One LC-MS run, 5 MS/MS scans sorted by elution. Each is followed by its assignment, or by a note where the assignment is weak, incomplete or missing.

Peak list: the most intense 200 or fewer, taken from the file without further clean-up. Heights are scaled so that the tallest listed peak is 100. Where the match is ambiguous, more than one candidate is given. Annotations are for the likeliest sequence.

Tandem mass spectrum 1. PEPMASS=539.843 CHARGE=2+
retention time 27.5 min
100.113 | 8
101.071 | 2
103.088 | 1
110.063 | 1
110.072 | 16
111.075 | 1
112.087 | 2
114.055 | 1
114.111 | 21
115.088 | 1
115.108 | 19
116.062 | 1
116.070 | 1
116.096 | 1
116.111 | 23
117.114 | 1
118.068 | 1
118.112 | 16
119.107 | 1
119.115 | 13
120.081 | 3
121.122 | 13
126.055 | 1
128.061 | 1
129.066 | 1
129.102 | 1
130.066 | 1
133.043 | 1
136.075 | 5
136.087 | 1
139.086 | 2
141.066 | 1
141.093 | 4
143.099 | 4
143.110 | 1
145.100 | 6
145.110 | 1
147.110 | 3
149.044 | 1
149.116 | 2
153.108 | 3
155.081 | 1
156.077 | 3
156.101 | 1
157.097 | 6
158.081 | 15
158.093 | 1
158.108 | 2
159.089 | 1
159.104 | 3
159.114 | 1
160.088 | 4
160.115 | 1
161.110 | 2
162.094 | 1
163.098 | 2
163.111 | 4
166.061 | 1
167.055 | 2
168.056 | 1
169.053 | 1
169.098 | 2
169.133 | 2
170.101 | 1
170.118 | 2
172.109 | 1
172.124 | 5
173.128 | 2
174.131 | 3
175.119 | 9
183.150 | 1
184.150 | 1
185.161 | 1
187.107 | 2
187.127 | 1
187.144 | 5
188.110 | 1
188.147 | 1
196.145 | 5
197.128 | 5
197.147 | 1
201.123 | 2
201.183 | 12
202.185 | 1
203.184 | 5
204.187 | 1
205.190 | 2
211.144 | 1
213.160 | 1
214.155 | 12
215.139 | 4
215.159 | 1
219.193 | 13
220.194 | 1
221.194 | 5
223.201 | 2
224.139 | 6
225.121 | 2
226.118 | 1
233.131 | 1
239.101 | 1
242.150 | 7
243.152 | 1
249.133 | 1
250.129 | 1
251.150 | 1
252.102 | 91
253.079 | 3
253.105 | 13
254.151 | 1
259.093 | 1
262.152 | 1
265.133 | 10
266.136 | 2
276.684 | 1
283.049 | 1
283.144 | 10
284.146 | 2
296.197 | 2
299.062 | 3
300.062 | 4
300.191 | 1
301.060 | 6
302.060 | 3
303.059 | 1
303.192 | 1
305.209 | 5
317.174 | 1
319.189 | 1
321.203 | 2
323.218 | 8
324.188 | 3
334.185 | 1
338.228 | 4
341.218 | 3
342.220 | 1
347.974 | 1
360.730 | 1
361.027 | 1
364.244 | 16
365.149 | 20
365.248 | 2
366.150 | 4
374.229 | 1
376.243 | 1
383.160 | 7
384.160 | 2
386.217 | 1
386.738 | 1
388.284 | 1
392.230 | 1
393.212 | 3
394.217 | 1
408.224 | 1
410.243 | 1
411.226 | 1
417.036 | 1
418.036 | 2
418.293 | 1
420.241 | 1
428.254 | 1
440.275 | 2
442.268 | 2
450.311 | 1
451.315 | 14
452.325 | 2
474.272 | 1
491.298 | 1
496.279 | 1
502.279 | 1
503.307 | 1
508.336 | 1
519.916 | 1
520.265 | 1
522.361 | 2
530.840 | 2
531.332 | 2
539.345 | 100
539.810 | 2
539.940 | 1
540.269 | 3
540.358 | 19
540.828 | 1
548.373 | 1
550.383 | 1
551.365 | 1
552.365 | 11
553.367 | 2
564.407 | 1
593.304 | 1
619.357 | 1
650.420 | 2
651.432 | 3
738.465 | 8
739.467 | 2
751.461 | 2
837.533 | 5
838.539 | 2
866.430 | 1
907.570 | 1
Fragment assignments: 101.071 (a1), 114.111 (reporter ion), 115.108 (reporter ion), 116.111 (reporter ion), 117.114 (reporter ion), 118.112 (reporter ion), 119.107 (reporter ion), 119.115 (reporter ion), 121.122 (reporter ion), 214.155 (a2), 215.159 (a2 M+1), 224.139 (b2-H2O), 225.121 (b2-NH3), 242.150 (b2), 243.152 (b2 M+1), 305.209 (cleaved tag), 324.188 (b3-NH3), 341.218 (b3), 342.220 (b3 M+1), 360.730 (y4-H2O(2+)), 410.243 (b4-H2O), 411.226 (b4-NH3), 428.254 (b4), 451.315 (y1), 530.840 (precursor-H2O(2+)), 531.332 (precursor-NH3(2+)), 552.365 (y2), 553.367 (y2 M+1), 651.432 (y3), 738.465 (y4), 739.467 (y4 M+1), 837.533 (y5), 838.539 (y5 M+1)
Potential peptides: {"QLVSVTK[+304.2054]": "98%"}
Organism: Penaeus vannamei | Order not shown by the fragments: Q1-L2

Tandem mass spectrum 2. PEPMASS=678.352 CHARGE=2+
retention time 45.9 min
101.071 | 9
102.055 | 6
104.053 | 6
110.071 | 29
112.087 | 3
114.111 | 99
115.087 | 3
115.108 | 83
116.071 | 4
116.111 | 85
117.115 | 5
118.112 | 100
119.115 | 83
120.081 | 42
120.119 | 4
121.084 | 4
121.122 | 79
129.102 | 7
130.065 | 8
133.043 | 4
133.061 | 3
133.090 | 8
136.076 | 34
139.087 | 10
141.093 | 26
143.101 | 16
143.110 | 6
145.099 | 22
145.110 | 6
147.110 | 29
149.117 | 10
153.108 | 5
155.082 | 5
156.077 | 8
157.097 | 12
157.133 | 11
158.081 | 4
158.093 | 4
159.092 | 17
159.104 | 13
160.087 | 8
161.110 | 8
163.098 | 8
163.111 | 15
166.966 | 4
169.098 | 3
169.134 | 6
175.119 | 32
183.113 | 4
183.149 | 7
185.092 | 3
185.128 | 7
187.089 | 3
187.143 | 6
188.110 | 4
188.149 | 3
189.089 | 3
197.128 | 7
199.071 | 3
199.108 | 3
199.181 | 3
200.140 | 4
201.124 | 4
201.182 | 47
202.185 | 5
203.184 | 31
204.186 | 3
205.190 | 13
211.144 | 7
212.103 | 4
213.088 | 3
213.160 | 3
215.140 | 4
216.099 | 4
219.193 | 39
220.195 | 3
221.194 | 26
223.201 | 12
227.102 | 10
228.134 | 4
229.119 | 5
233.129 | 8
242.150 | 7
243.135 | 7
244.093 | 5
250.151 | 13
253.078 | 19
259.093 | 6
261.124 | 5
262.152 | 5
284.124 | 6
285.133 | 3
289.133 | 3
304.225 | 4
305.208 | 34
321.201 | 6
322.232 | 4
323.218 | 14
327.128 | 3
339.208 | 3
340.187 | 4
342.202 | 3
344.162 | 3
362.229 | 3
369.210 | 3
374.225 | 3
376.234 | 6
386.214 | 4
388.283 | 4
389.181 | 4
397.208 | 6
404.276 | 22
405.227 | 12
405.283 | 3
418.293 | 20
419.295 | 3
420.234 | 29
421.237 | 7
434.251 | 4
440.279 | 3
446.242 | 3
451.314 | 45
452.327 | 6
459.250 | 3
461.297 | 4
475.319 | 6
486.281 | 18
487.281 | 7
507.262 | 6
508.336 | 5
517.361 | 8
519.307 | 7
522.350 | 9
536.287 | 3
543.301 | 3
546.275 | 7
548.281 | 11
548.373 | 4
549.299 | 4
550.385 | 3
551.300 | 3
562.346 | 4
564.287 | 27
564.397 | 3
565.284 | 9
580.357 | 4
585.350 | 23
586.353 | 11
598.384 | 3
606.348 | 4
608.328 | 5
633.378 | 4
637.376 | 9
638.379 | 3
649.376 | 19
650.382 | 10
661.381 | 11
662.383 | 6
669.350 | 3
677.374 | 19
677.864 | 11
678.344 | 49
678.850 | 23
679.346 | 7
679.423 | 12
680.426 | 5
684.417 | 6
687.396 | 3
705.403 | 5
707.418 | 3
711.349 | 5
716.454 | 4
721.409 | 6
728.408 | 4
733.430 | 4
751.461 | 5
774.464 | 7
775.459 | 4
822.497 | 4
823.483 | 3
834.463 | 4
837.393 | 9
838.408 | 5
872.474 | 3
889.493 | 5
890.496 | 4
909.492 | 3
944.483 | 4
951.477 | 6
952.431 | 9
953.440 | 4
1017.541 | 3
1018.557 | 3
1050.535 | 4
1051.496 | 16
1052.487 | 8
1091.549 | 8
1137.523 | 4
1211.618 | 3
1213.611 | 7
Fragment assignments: 104.053 (immonium M), 112.087 (immonium R-NH3), 114.111 (reporter ion), 115.108 (reporter ion), 116.111 (reporter ion), 117.115 (reporter ion), 118.112 (reporter ion), 119.115 (reporter ion), 120.119 (reporter ion), 121.122 (reporter ion), 158.093 (y1-NH3), 175.119 (y1), 289.133 (y2-NH3), 404.276 (b1), 405.227 (y3), 405.283 (b1 M+1), 519.307 (b2), 606.348 (b3), 669.350 (precursor-H2O(2+)), 687.396 (b4-H2O), 705.403 (b4), 837.393 (y7), 951.477 (b6), 952.431 (y8), 953.440 (y8 M+1), 1050.535 (b7)
Potential peptides: {"[+304.2054]-VDSVMDVMR": "65%"}

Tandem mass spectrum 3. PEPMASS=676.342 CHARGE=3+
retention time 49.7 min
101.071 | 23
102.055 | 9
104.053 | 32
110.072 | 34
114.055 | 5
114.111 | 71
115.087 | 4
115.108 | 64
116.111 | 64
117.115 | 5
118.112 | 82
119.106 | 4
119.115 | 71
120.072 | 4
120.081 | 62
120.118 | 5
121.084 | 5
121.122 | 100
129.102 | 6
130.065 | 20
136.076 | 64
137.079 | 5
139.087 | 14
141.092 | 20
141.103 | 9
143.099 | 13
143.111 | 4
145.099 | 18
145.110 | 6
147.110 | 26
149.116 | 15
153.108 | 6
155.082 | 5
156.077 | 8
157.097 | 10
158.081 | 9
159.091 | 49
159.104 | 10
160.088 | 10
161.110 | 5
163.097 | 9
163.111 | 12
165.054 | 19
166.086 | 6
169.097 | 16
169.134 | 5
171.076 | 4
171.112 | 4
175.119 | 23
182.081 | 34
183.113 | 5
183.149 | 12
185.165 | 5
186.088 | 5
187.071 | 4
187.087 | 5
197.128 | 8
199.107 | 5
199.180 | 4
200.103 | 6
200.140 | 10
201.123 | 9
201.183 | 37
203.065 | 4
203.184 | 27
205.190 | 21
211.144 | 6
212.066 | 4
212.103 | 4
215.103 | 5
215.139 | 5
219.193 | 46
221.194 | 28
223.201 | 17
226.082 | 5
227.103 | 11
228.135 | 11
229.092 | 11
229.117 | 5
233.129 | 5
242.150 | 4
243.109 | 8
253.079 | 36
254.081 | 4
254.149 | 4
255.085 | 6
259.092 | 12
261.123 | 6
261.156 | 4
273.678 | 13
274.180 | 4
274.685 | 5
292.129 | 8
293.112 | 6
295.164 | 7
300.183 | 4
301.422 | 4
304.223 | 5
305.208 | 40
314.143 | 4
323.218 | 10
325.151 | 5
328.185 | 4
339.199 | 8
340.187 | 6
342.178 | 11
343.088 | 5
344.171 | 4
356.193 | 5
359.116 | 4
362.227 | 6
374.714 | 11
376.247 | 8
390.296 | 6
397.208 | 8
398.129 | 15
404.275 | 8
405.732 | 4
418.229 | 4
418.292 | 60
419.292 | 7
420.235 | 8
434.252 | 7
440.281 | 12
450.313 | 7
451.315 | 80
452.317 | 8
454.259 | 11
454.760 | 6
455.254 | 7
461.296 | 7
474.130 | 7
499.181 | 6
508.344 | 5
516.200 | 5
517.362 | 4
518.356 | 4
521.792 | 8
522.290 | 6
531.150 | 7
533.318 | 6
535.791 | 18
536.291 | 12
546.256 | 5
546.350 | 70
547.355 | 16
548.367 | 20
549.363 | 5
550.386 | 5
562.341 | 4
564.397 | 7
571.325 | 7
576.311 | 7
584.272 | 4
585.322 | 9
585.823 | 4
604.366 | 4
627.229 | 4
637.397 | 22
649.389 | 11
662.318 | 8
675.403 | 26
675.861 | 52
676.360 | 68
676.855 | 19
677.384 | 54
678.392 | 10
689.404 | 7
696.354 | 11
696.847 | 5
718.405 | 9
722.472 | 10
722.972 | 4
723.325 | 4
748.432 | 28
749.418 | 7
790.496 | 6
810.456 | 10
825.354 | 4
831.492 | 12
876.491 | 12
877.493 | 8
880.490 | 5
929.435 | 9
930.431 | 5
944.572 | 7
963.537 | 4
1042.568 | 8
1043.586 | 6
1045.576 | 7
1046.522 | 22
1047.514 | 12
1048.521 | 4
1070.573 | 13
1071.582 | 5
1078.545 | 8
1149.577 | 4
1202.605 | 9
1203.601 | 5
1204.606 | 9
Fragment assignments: 101.071 (immonium Q), 104.053 (immonium M), 114.111 (reporter ion), 115.108 (reporter ion), 116.111 (reporter ion), 117.115 (reporter ion), 118.112 (reporter ion), 119.106 (reporter ion), 119.115 (reporter ion), 120.118 (reporter ion), 121.122 (reporter ion), 136.076 (immonium Y), 137.079 (immonium Y M+1), 182.081 (y1), 295.164 (y2), 314.143 (internal ANQ), 342.178 (internal INN), 356.193 (internal NQI), 390.296 (a1), 418.292 (b1), 419.292 (b1 M+1), 518.356 (a2), 546.350 (b2), 547.355 (b2 M+1), 649.389 (a3), 748.432 (b4), 876.491 (b5), 877.493 (b5 M+1), 963.537 (b6), 1078.545 (b7), 1149.577 (b8)
Potential peptides: {"[+304.2054]-LQMAQSDANQINNLY": "99%"}
Order not shown by the fragments: M3-A4, N9-N13

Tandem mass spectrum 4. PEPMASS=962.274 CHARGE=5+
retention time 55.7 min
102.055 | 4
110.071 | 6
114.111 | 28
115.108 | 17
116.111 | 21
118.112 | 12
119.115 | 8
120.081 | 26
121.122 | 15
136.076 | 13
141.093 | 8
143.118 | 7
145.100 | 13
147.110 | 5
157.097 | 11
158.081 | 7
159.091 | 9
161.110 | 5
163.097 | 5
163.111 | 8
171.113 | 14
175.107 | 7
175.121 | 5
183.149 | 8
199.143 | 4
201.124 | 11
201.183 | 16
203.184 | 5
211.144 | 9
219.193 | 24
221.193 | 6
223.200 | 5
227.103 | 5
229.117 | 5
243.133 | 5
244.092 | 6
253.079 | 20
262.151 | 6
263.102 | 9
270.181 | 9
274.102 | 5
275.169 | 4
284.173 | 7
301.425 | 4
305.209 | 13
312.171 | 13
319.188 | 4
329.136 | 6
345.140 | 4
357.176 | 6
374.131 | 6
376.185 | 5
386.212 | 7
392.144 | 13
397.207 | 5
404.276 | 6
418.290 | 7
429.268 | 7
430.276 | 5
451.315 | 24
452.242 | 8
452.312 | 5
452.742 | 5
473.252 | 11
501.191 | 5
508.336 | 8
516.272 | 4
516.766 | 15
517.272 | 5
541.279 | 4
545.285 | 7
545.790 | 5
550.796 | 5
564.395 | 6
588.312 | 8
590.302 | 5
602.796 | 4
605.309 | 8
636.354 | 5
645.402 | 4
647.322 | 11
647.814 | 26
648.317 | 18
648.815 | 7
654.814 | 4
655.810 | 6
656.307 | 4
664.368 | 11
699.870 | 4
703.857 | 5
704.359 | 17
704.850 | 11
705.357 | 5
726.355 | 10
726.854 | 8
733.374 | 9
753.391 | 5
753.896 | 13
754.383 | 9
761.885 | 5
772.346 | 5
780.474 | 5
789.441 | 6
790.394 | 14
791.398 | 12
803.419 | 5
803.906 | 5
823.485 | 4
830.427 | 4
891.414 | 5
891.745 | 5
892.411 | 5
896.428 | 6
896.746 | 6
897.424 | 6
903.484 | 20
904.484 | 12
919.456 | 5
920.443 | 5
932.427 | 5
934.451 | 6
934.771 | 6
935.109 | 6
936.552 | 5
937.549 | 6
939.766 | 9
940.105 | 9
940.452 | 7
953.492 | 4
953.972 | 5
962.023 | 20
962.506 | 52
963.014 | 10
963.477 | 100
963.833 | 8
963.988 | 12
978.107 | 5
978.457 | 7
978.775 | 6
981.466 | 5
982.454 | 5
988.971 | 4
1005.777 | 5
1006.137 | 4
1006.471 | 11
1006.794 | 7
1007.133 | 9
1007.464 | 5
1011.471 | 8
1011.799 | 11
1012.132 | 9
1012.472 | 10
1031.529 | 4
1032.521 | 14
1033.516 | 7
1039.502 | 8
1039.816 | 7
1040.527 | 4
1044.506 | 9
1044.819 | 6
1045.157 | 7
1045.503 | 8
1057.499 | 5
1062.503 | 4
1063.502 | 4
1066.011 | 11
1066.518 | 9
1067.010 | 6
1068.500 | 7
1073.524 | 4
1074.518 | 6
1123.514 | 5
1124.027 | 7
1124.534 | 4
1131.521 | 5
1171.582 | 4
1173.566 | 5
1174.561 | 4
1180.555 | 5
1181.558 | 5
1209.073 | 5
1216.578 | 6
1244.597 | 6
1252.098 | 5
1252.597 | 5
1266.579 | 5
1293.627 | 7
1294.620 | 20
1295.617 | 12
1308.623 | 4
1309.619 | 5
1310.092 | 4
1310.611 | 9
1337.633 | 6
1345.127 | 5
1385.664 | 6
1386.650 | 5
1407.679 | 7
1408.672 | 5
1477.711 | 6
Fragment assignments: 102.055 (immonium E), 110.071 (immonium H), 114.111 (reporter ion), 115.108 (reporter ion), 116.111 (reporter ion), 118.112 (reporter ion), 119.115 (reporter ion), 121.122 (reporter ion), 136.076 (immonium Y), 305.209 (cleaved tag), 451.315 (y1), 508.336 (y2), 545.285 (y7(2+)), 545.790 (y7(2+) M+1), 605.309 (b3), 645.402 (y3), 733.374 (b4), 789.441 (y5), 790.394 (b5), 791.398 (b5 M+1), 896.428 (y22(3+)), 903.484 (b6), 904.484 (b6 M+1), 1032.521 (b7), 1033.516 (b7 M+1), 1057.499 (y16-NH3(2+)), 1066.011 (y16(2+)), 1066.518 (y16(2+) M+1), 1123.514 (y17(2+)), 1171.582 (y31(3+)), 1294.620 (b9), 1295.617 (b9 M+1), 1308.623 (y21(2+)), 1407.679 (b10), 1408.672 (b10 M+1)
Potential peptides: {"[+304.2054]-GNEQGLQ[+0.9840]FDLVVAVTDGAADAALDGLHENTEFNHYGSHGK[+304.2054] picked at isotope +1": "55%", "[+304.2054]-GNEQGLEFDLVVAVTDGAADAALDGLHENTEFNHYGSHGK[+304.2054] picked at isotope +1": "20%", "[+304.2054]-GNEQGLQ[+0.9840]FDLVVAVTDGAADAALDGLHENTEFN[+0.9840]HYGSHGK[+304.2054]": "10%"}

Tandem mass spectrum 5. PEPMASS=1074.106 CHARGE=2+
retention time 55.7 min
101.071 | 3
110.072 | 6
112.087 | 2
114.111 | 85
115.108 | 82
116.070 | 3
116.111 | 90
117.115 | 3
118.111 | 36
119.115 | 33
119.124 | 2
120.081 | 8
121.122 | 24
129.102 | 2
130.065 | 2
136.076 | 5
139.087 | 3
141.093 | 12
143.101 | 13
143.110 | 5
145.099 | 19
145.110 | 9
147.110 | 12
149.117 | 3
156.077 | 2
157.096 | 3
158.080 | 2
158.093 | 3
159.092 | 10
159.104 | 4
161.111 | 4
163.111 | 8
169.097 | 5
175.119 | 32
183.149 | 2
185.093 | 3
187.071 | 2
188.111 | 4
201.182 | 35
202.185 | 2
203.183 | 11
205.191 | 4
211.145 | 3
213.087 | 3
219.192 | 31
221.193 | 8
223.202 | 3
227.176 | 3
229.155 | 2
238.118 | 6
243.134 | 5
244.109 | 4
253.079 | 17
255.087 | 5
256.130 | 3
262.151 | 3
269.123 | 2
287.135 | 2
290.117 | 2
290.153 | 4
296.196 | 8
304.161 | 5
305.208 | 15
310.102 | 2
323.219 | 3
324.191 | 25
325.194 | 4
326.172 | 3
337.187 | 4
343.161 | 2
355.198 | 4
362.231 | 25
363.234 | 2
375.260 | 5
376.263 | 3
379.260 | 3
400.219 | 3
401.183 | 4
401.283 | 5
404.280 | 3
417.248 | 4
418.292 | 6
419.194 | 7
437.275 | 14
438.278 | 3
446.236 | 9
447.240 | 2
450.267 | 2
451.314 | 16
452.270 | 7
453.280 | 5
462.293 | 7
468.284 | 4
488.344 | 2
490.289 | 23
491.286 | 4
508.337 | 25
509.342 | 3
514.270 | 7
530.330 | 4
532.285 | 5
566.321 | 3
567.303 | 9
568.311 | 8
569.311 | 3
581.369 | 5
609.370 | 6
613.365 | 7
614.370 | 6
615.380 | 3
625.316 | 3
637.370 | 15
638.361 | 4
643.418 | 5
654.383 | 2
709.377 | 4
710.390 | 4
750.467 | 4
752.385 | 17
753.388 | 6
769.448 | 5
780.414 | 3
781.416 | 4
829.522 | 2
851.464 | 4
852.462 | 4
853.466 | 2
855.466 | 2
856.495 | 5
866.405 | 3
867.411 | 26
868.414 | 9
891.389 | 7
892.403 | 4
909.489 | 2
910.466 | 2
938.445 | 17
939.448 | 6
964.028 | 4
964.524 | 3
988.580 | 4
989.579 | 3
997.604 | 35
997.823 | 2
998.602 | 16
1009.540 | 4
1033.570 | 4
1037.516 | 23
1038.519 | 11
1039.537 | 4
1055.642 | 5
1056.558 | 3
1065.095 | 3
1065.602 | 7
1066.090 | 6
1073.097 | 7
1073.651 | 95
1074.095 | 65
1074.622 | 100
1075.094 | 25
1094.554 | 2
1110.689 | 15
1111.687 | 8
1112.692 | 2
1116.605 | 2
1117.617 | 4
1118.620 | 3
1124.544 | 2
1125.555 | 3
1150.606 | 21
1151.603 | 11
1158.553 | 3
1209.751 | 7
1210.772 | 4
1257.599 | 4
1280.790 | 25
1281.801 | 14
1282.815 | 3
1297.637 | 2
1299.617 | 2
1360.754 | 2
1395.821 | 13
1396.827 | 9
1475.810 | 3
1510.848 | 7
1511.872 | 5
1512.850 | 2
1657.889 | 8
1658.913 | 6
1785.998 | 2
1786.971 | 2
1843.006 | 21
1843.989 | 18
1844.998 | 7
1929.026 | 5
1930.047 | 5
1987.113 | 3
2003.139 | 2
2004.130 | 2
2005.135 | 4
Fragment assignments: 101.071 (immonium Q), 112.087 (immonium R-NH3), 114.111 (reporter ion), 115.108 (reporter ion), 116.111 (reporter ion), 117.115 (reporter ion), 118.111 (reporter ion), 119.115 (reporter ion), 121.122 (reporter ion), 158.093 (y1-NH3), 175.119 (y1), 238.118 (internal PAS-H2O), 256.130 (internal PAS), 287.135 (y2-NH3), 304.161 (y2), 355.198 (internal PASV), 362.231 (b1), 363.234 (b1 M+1), 400.219 (y3-NH3), 417.248 (y3), 462.293 (a2), 468.284 (internal PASVL), 490.289 (b2), 530.330 (y4), 609.370 (a3), 637.370 (b3), 643.418 (y5), 752.385 (b4), 753.388 (b4 M+1), 829.522 (y7), 867.411 (b5), 868.414 (b5 M+1), 938.445 (b6), 939.448 (b6 M+1), 997.604 (y9), 998.602 (y9 M+1), 1037.516 (b7), 1038.519 (b7 M+1), 1065.095 (precursor-H2O(2+)), 1065.602 (precursor-NH3(2+)), 1074.095 (precursor(2+)), 1110.689 (y10), 1111.687 (y10 M+1), 1112.692 (y10 M+2), 1150.606 (b8), 1151.603 (b8 M+1), 1209.751 (y11), 1280.790 (y12), 1281.801 (y12 M+1), 1282.815 (y12 M+2), 1395.821 (y13), 1396.827 (y13 M+1), 1510.848 (y14), 1657.889 (y15), 1785.998 (y16)
Potential peptides: {"[+304.2054]-GQFDDAVLPASVLLLER": "99%"}
Order not shown by the fragments: P9-A10, S11-V12

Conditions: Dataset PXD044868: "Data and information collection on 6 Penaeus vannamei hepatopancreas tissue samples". The origin of the sample is Penaeus vannamei. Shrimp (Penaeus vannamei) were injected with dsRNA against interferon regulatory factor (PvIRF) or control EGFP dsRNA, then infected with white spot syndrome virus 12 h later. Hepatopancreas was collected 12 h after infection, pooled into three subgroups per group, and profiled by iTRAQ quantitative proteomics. The sample: material: hepatopancreas; treatment: white spot syndrome virus infection; time: 12 h post infection. The protease here was trypsin. Spectra from Q Exactive HF.